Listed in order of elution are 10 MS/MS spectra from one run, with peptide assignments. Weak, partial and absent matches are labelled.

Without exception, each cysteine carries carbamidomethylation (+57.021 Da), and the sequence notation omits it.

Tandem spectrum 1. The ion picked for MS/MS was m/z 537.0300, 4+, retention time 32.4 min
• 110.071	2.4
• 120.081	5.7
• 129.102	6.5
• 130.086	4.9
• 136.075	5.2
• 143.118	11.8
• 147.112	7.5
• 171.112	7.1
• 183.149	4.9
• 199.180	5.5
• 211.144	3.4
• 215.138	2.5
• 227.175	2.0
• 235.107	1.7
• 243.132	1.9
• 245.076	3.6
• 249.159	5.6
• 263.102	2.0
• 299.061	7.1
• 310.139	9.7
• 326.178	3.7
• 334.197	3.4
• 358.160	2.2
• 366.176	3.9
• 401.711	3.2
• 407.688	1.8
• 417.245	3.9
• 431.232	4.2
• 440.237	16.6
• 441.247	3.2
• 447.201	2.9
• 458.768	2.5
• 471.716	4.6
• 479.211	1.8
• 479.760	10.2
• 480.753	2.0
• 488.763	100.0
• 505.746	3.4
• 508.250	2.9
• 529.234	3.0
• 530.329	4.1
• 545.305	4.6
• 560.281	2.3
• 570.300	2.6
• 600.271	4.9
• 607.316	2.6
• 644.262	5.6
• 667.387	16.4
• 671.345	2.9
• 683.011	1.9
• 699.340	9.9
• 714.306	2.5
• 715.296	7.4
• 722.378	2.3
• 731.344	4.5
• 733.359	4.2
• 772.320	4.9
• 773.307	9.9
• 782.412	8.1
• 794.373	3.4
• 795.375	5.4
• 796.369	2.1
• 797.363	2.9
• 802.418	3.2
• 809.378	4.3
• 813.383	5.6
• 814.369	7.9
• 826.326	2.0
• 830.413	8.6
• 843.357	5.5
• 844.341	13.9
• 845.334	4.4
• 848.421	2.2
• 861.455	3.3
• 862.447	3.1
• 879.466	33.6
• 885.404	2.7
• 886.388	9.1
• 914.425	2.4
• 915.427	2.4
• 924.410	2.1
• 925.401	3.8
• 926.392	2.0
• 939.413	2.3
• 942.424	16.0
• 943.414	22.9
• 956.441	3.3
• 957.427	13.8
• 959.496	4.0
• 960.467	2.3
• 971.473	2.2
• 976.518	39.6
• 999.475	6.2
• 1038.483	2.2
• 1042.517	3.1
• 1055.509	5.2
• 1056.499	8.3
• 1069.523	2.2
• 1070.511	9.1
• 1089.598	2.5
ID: VANREENEILPPDHLNGVK as its M+1 isotope
Confidence in the match: high
Other possibilities: none
PTMs: none
Matched intensity: 62%
Species: Homo sapiens
Measured neutral mass: 2144.091 Da (M+1 peak)
What each peak is:
H immonium 110.071
y1-H2O 129.102
y1-NH3 130.086
a2 143.118
y1 147.112
b2 171.112
int LP-CO 183.149
int IL-CO 199.180
int LP 211.144
int EI-CO 215.138
int IL 227.175
int EI 243.132
int PPD 310.139
y9^3 326.178
y6^2 334.197
int DHL 366.176
y4 417.245
y8-H2O^2 431.232
y8^2 440.237
int PPDH 447.201
b8^2 471.716
y9-H2O^2 479.760
y9^2 488.763
int NREE 529.234
y5 530.329
y10^2 545.305
int PPDHL 560.281
b5 570.300
y6 667.387
a6 671.345
b6 699.340
y7 782.412
b7-H2O 795.375
b7 813.383
y8-H2O 861.455
y8-NH3 862.447
y8 879.466
a8 914.425
a8 iso1 915.427
b8-H2O 924.410
b8-NH3 925.401
b8 942.424
y9-NH3 959.496
y9 976.518
b9-NH3 1038.483
b9 1055.509
y10 1089.598

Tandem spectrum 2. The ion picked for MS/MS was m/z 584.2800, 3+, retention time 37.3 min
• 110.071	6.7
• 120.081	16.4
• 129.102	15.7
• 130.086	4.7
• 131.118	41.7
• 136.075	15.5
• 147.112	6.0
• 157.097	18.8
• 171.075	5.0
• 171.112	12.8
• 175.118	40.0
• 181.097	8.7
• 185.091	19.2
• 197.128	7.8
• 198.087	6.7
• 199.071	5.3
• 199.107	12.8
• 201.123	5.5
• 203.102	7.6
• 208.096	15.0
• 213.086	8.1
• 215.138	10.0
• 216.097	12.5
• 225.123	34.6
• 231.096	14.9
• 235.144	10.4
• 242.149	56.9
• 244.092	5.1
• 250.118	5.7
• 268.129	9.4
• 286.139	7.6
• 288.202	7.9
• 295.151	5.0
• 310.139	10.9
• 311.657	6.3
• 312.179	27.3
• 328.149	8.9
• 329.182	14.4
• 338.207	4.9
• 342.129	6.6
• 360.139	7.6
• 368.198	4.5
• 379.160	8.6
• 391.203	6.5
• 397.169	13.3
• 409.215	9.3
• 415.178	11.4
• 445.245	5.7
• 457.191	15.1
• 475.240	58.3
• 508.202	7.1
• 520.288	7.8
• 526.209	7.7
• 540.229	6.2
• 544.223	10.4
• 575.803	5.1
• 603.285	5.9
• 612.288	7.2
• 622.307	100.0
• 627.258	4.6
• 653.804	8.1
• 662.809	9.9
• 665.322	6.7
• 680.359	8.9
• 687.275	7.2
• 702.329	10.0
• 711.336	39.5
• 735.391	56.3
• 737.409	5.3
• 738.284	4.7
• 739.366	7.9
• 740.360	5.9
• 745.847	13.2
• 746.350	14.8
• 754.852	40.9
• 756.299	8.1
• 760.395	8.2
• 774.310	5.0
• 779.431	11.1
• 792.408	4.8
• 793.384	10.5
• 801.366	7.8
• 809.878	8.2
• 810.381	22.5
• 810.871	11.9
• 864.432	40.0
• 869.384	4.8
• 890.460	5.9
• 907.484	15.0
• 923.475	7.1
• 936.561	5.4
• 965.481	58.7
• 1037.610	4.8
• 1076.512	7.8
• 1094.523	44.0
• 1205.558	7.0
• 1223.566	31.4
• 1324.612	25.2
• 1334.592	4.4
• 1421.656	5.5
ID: IQSPTEETEIFYHR as its M+1 isotope
Confidence in the match: high
Other possibilities: none
PTMs: none
Matched intensity: 72%
Species: Homo sapiens
Measured neutral mass: 1749.818 Da (M+1 peak)
What each peak is:
H immonium 110.071
F immonium 120.081
Y immonium 136.075
int SP-CO 157.097
int PT-CO 171.112
y1 175.118
int PT-H2O 181.097
int SP 185.091
int QS-H2O 198.087
int PT 199.107
int TE-CO 203.102
int TE-H2O 213.086
int QS 216.097
b2-NH3 225.123
int TE 231.096
b2 242.149
int SPT-H2O 268.129
int SPT 286.139
y2-NH3 295.151
int PTE-H2O 310.139
y4^2 311.657
y2 312.179
int PTE 328.149
b3 329.182
int TEE-H2O 342.129
int TEE 360.139
y5^2 368.198
int SPTE 415.178
int PTEE 457.191
y3 475.240
y9-H2O^2 603.285
y9^2 612.288
y4 622.307
y10-H2O^2 653.804
y10^2 662.809
y11-H2O^2 702.329
y11^2 711.336
y5 735.391
y12-H2O^2 745.847
y12-H2O^2 iso1 746.350
y12^2 754.852
y13-H2O^2 809.878
y13-H2O^2 iso1 810.381
y6 864.432
b8-NH3 869.384
y7 965.481
y8-H2O 1076.512
y8 1094.523
y9-H2O 1205.558
y9 1223.566
y10 1324.612
y11 1421.656

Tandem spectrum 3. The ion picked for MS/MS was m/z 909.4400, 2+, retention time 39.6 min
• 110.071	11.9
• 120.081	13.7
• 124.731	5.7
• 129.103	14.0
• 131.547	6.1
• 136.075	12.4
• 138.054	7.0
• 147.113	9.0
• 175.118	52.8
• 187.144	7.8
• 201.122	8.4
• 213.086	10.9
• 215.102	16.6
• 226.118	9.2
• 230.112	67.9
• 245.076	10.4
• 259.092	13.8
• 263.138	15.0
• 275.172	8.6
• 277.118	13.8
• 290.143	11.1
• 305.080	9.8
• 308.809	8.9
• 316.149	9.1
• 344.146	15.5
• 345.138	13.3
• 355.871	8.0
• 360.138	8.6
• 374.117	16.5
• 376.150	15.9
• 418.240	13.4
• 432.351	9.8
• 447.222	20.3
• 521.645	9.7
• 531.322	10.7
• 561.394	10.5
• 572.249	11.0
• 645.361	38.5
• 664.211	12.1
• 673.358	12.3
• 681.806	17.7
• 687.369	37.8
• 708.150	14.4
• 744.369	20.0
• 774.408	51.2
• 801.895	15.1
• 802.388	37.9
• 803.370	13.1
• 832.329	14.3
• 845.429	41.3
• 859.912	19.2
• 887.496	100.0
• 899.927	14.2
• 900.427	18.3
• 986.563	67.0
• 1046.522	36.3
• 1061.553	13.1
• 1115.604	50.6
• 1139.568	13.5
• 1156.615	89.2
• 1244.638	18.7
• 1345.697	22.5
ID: VDEETQ[+0.9840]EVLENLKDR
Confidence in the match: very high
Other possibilities: none
PTMs: deamidation on Q6
Error: -2.0 ppm
Matched intensity: 48%
Species: Homo sapiens
Measured neutral mass: 1816.865 Da
What each peak is:
y1 175.118
b2 215.102
int DE 245.076
int EE 259.092
y2 290.143
a3 316.149
b3 344.146
int EET 360.138
int DEE 374.117
y3 418.240
y4 531.322
y5 645.361
y11^2 673.358
y6 774.408
y13^2 802.388
b7 832.329
y14^2 859.912
y7 887.496
precursor-H2O^2 900.427
y8 986.563
y9 1115.604
y10 1244.638
y11 1345.697

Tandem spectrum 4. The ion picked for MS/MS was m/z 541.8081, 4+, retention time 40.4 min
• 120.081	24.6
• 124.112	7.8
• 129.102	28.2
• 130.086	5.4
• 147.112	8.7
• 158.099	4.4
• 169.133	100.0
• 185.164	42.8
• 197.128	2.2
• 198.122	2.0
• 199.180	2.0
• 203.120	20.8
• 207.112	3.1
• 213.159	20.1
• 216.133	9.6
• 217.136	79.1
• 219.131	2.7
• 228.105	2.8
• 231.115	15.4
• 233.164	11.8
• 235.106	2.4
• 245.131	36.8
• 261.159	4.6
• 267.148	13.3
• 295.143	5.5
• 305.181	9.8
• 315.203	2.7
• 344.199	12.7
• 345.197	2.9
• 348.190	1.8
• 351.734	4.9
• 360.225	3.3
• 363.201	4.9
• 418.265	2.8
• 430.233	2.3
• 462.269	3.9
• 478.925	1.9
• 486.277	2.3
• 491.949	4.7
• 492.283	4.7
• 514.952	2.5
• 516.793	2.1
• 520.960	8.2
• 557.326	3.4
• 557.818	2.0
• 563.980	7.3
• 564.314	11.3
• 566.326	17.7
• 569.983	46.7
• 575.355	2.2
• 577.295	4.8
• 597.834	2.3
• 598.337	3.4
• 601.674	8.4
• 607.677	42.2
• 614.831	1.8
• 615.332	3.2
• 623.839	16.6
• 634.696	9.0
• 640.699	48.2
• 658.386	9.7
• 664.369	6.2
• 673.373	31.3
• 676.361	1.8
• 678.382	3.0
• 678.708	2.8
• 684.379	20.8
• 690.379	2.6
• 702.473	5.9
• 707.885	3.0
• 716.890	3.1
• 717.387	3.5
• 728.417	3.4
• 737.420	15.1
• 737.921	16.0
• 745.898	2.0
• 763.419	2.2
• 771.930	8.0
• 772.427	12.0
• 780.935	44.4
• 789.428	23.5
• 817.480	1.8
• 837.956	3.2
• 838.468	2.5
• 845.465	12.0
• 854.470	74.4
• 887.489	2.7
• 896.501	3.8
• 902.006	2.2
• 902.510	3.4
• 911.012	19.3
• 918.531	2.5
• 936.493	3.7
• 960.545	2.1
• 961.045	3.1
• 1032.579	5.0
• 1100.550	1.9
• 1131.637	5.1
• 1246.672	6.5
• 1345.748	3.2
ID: LMVIFSKVDVNTDRKISAK
Confidence in the match: very high
Other possibilities: none
PTMs: none
Error: -2.4 ppm
Matched intensity: 75%
Species: Homo sapiens
Measured neutral mass: 2163.203 Da
What each peak is:
F immonium 120.081
y1-H2O 129.102
y1-NH3 130.086
y1 147.112
int VI-CO 185.164
int SK-H2O 198.122
int MV-CO 203.120
int FS-CO 207.112
int VI 213.159
int SK 216.133
a2 217.136
int MV 231.115
int IF-CO 233.164
int FS 235.106
b2 245.131
int IF 261.159
y3 305.181
int SKV 315.203
b3 344.199
int IFS 348.190
y6^2 351.734
int VIF 360.225
int FSK 363.201
y4 418.265
int FSKV 462.269
y13^3 491.949
y13^3 iso1 492.283
y9^2 516.793
y14^3 520.960
y10-H2O^2 557.326
b10-H2O^2 557.818
y10^2 566.326
y15^3 569.983
y16^3 607.677
b11-NH3^2 615.332
b11^2 623.839
y17^3 640.699
y12-H2O^2 664.369
y12^2 673.373
y18^3 684.379
y13-H2O^2 728.417
y13^2 737.420
y13^2 iso1 737.921
y14-H2O^2 771.930
y14-NH3^2 772.427
y14^2 780.935
y7 817.480
y15-H2O^2 845.465
y15^2 854.470
y16-H2O^2 902.006
y16-H2O^2 iso1 902.510
y16^2 911.012
y17^2 960.545
y17^2 iso1 961.045
y9 1032.579
y10 1131.637
b11 1246.672
y12 1345.748

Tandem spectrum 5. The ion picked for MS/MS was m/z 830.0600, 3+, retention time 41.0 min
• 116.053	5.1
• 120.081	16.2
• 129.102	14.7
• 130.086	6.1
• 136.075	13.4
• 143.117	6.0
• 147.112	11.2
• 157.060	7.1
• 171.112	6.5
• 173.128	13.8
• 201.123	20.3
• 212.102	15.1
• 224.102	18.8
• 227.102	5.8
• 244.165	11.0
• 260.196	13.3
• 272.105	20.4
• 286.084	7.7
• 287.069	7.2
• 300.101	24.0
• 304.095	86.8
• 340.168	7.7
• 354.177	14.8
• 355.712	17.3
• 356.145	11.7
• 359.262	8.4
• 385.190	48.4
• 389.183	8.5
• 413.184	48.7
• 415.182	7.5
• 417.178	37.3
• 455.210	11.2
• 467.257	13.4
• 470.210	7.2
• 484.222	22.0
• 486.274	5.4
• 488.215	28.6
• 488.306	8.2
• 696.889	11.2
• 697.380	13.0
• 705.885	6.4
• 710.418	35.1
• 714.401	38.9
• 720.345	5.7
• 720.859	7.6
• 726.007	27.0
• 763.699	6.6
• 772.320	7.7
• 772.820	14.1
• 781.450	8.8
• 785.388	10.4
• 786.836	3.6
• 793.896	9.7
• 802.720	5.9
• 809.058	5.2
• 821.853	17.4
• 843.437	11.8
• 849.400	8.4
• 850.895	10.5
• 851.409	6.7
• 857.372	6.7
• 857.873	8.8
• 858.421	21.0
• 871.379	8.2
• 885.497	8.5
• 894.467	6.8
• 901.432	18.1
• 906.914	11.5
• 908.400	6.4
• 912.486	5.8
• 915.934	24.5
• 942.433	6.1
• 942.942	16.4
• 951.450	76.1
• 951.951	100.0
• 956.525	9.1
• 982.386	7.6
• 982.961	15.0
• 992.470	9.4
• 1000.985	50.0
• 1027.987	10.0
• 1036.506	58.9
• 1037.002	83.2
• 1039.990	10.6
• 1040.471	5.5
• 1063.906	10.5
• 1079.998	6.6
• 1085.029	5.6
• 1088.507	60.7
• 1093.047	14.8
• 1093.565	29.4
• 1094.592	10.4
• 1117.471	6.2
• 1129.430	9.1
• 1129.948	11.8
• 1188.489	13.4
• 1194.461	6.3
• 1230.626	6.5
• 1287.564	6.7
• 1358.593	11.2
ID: [+43.0058]-Q[+0.9840]MIAVADENQNHHLEPEEVLK
Confidence in the match: very high
Other possibilities: none
PTMs: carbamylation on the N-terminus and deamidation on Q1
Error: -4.8 ppm
Matched intensity: 49%
Species: Homo sapiens
Measured neutral mass: 2487.158 Da
What each peak is:
y1-H2O 129.102
y1-NH3 130.086
y1 147.112
y2 260.196
b2-H2O 286.084
b2-NH3 287.069
b2 304.095
int EPE 356.145
y3 359.262
a3 389.183
int VADE 415.182
b3 417.178
int PEEV 455.210
b4-H2O 470.210
b4 488.215
y4 488.306
y6-NH3 697.380
y6 714.401
y13-NH3^2 785.388
y13^2 793.896
y7 843.437
y14^2 858.421
y15^2 915.934
y16-NH3^2 942.942
y16^2 951.450
y16^2 iso1 951.951
y8 956.525
y17-NH3^2 992.470
y17^2 1000.985
y18-NH3^2 1027.987
y18^2 1036.506
y18^2 iso1 1037.002
y19^2 1093.047

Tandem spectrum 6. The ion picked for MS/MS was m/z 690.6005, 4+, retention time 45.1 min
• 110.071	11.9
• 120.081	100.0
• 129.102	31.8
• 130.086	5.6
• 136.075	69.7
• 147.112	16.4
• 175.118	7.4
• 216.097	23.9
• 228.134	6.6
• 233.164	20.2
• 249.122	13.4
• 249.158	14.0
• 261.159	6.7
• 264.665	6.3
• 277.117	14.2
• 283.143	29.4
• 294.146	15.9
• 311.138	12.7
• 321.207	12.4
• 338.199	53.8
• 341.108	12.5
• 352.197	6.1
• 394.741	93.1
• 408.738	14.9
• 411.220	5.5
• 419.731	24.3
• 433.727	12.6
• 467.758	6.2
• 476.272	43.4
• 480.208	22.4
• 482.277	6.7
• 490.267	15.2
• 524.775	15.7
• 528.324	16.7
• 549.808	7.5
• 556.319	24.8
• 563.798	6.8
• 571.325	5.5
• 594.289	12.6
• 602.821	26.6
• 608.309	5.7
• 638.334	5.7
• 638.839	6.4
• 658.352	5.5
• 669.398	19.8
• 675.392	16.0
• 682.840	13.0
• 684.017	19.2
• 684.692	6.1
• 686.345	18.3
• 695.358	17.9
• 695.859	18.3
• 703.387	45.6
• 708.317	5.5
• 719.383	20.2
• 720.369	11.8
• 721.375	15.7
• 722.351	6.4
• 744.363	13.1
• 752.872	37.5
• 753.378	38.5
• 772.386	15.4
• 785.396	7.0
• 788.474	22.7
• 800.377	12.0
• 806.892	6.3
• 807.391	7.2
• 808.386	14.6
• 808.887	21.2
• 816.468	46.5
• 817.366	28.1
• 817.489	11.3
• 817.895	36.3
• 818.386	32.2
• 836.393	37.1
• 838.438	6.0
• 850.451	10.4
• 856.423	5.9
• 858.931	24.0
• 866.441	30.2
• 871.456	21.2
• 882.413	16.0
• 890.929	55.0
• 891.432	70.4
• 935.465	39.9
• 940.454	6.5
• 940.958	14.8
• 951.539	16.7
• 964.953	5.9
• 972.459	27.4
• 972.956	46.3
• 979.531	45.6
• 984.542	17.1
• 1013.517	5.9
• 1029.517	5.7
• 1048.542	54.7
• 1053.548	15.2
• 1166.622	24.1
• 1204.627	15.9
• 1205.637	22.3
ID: RKDGVFLYFEDNAGVIVNNKGEM[+15.9949]K
Confidence in the match: very high
Other possibilities: none
PTMs: oxidation on M23
Error: -0.7 ppm
Matched intensity: 67%
Species: Homo sapiens
Measured neutral mass: 2758.373 Da
What each peak is:
F immonium 120.081
y1-H2O 129.102
y1-NH3 130.086
Y immonium 136.075
y1 147.112
int AGV 228.134
int FL-CO 233.164
int FL 261.159
y2-NH3 277.117
int YF-CO 283.143
y2 294.146
int YF 311.138
b6^2 352.197
b7^2 408.738
y4 480.208
b8^2 490.267
y9^2 524.775
a5 528.324
b5 556.319
b9^2 563.798
y16^3 594.289
y11^2 602.821
y5 608.309
y12^2 638.334
y12^2 iso1 638.839
y6-CH4SO 658.352
a6 675.392
y18^3 686.345
y13^2 695.358
y13^2 iso1 695.859
b6 703.387
y6 722.351
y14-NH3^2 744.363
y14^2 752.872
y14^2 iso1 753.378
a7 788.474
b14^2 806.892
b14^2 iso1 807.391
y15-H2O^2 808.386
y15-NH3^2 808.887
b7 816.468
y7-H2O 818.386
y7 836.393
b15^2 856.423
y16-CH4SO^2 858.931
y8-CH4SO 871.456
y16-NH3^2 882.413
y16^2 890.929
y16^2 iso1 891.432
y8 935.465
y17-CH4SO^2 940.454
a8 951.539
y17^2 972.459
y17^2 iso1 972.956
b8 979.531
y9-CH4SO 984.542
y9 1048.542
y11 1204.627
y11 iso1 1205.637

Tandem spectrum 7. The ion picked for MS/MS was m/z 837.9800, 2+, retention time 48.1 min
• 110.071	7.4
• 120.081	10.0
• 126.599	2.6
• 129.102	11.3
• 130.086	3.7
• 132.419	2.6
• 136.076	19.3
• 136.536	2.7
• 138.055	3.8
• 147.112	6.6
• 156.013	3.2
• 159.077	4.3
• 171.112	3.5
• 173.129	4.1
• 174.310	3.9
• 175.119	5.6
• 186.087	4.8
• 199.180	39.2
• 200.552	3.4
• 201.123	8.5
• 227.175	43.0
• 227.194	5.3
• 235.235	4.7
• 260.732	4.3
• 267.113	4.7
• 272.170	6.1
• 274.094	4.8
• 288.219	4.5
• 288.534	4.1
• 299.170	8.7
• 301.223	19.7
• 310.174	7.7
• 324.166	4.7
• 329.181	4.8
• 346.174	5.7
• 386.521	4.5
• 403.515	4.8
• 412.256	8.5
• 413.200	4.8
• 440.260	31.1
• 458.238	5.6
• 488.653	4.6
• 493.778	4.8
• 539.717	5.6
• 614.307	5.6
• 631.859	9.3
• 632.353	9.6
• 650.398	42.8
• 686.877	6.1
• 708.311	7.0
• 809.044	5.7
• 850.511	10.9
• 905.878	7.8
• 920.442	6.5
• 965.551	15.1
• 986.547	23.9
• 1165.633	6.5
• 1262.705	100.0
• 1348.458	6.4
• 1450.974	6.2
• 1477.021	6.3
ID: LLGQPSLDSLPIPAPR as its M+1 isotope
Confidence in the match: high
Other possibilities: none
PTMs: none
Matched intensity: 56%
Species: Homo sapiens
Measured neutral mass: 1673.945 Da (M+1 peak)
What each peak is:
int LG 171.112
int SL-CO 173.129
y1 175.119
int GQ 186.087
a2 199.180
int SL 201.123
b2 227.175
y2 272.170
int LGQ 299.170
b4 412.256
int PSLD 413.200
y4 440.260
y12^2 631.859
y6 650.398
y13-H2O^2 686.877
y8 850.511
y9 965.551
y12 1262.705

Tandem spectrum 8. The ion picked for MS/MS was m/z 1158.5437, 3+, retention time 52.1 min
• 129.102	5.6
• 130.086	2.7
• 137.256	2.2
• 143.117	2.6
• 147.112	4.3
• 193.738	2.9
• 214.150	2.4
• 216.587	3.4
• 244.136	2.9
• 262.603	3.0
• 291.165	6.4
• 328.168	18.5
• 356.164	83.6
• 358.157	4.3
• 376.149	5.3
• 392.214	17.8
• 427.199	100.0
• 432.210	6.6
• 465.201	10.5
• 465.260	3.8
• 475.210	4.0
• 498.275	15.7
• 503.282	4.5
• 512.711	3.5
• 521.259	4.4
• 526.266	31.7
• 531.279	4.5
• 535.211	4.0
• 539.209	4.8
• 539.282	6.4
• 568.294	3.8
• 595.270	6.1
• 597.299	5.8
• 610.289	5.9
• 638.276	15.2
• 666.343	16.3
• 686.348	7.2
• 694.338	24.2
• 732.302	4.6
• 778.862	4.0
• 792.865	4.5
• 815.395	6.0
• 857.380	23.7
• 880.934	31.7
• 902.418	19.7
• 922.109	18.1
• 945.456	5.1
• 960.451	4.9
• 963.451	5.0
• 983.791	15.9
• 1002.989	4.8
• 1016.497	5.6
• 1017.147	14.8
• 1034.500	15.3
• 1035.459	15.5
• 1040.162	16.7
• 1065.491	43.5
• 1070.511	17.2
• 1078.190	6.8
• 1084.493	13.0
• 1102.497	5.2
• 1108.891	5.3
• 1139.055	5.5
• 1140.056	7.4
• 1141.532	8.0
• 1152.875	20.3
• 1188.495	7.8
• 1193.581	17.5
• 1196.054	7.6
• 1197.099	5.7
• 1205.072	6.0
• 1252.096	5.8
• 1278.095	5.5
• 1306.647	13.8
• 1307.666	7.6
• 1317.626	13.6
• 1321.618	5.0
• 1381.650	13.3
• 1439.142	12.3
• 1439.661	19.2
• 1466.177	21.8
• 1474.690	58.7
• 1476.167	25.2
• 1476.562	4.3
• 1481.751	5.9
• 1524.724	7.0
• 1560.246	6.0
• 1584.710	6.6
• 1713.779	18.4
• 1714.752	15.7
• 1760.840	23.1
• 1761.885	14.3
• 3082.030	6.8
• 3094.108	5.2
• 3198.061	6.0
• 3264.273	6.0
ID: [-17.0265]-QMIAVADENQNHHLEPEEVLKYSEFFTGSK
Confidence in the match: very high
Other possibilities: none
PTMs: cyclisation to pyroglutamate on the N-terminus
Error: -4.4 ppm
Matched intensity: 61%
Species: Homo sapiens
Measured neutral mass: 3472.609 Da
What each peak is:
y1-H2O 129.102
y1-NH3 130.086
y1 147.112
y3 291.165
a3 328.168
b3 356.164
int EEV 358.157
y4 392.214
b4 427.199
a5 498.275
b5 526.266
y5 539.282
int PEEVL 568.294
b6 597.299
y6 686.348
b14^2 792.865
y7 815.395
b15^2 857.380
y15^2 880.934
y8 902.418
y16^2 945.456
y27^3 1040.162
y9 1065.491
b19^2 1084.493
y19^2 1139.055
precursor-NH3^3 1152.875
y10 1193.581
b21-H2O^2 1196.054
b21^2 1205.072
b22-NH3^2 1278.095
y11 1306.647
b23-NH3^2 1321.618
y23^2 1381.650
y24^2 1439.142
y25-NH3^2 1466.177
y25^2 1474.690
b14 1584.710
b15 1713.779
y15 1760.840

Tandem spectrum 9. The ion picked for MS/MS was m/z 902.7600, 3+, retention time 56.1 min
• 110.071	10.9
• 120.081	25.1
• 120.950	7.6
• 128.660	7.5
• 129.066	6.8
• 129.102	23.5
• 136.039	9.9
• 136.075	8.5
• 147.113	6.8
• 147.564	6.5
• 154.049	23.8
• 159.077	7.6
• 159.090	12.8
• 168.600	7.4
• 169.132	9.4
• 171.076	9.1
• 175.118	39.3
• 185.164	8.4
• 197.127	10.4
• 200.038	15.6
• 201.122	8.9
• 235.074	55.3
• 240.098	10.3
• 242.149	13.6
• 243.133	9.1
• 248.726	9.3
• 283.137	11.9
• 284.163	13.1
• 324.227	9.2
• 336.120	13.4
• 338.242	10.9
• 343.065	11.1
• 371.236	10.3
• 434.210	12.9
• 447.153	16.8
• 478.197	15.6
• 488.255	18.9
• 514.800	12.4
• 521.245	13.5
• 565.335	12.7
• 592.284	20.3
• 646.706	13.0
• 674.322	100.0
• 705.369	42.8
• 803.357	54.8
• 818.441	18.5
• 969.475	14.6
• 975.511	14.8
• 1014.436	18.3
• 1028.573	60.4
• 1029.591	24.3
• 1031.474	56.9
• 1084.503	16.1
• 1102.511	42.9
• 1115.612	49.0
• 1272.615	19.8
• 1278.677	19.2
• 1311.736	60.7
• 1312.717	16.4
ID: DASGFWSSLVN[+0.9840]PATGLAEVEGENAQR
Confidence in the match: low
Other possibilities: DASGFWSSLVNPATGLAEVEGENAQR as its M+1 isotope (low)
Species: Homo sapiens
Measured neutral mass: 2705.258 Da
What each peak is (top candidate):
F immonium 120.081
a2 159.077
W immonium 159.090
y1 175.118
int GLA 242.149
b5 478.197
y4 488.255
y6 674.322
y7 803.357
y19-H2O^2 969.475
y9 1031.474
y10-H2O 1084.503
y10 1102.511
y12 1272.615

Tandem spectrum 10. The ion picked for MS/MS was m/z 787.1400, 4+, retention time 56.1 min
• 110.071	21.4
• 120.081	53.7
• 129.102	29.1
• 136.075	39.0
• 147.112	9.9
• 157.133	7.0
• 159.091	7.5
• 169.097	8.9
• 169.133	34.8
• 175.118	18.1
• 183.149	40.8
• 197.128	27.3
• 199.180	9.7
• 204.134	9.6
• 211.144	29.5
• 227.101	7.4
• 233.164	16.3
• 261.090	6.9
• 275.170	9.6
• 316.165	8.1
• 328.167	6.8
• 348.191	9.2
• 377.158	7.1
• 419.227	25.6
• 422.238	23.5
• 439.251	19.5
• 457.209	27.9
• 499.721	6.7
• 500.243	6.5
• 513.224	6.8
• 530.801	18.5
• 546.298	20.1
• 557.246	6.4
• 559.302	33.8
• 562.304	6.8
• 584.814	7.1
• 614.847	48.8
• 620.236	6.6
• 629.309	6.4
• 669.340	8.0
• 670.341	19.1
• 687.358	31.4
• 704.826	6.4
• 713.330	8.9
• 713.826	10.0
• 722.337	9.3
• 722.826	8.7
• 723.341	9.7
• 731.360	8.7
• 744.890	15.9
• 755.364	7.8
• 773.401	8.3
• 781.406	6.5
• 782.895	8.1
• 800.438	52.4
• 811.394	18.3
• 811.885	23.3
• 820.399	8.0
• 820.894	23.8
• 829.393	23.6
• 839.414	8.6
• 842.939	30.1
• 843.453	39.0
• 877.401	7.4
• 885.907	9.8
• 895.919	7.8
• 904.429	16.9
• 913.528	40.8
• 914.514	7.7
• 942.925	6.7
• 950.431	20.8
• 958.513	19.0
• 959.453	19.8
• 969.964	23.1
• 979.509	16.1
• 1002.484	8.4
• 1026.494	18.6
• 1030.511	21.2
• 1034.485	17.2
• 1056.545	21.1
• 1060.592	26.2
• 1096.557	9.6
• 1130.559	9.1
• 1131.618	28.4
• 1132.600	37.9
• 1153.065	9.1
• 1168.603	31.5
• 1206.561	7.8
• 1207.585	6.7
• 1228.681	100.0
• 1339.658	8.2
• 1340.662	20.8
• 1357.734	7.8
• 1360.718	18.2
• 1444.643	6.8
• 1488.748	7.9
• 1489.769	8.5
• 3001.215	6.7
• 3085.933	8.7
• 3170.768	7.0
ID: QQHEDNKYFLGTPVMEPAFIIQHFAGK
Confidence in the match: very high
Other possibilities: none
PTMs: none
Error: -5.8 ppm
Matched intensity: 57%
Species: Homo sapiens
Measured neutral mass: 3144.531 Da
What each peak is:
H immonium 110.071
F immonium 120.081
y1-H2O 129.102
Y immonium 136.075
y1 147.112
int PA 169.097
int PV-CO 169.133
int PV 197.128
y2 204.134
int EP 227.101
int ME 261.090
y3 275.170
int PAF 316.165
int PVM 328.167
b3-NH3 377.158
int FLGT 419.227
y4 422.238
int PVME 457.209
b8-H2O^2 513.224
y9^2 530.801
y5 559.302
y15^3 562.304
y11^2 614.847
b5-H2O 620.236
y6-NH3 670.341
y6 687.358
b12-H2O^2 722.337
b12-NH3^2 722.826
y13^2 744.890
precursor-NH3^4 782.895
y7 800.438
b21^3 820.399
b14-NH3^2 820.894
b14^2 829.393
y15^2 842.939
b15-H2O^2 885.907
y8 913.528
b16-H2O^2 950.431
b16^2 959.453
b18-H2O^2 1034.485
y9 1060.592
y10 1131.618
y11 1228.681
y12 1357.734
b12-NH3 1444.643
y13 1488.748

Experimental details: Taxon: Homo sapiens. The proteins underwent trypsin digestion. Fragmentation used: HCD.